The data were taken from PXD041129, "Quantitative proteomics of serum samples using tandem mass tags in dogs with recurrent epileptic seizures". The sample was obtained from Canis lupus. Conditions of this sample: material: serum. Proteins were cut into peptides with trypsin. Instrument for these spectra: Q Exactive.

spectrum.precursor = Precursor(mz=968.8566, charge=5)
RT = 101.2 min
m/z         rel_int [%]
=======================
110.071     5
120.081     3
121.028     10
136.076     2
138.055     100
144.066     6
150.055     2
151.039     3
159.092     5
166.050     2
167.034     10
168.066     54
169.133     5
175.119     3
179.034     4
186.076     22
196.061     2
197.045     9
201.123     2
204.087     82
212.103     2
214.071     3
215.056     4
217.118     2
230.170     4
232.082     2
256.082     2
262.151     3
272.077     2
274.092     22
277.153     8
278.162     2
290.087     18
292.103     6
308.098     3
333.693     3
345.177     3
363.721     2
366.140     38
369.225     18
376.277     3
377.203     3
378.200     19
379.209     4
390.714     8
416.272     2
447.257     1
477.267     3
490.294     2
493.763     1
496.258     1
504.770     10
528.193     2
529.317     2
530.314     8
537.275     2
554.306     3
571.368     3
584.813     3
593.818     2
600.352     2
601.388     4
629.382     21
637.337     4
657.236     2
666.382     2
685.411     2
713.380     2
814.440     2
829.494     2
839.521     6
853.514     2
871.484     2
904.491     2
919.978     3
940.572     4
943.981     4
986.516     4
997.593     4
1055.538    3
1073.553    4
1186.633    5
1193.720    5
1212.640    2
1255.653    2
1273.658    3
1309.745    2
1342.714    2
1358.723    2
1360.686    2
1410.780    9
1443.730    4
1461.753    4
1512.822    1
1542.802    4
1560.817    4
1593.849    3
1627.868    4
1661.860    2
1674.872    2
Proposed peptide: no confident match
Measured neutral mass: 4839.247 Da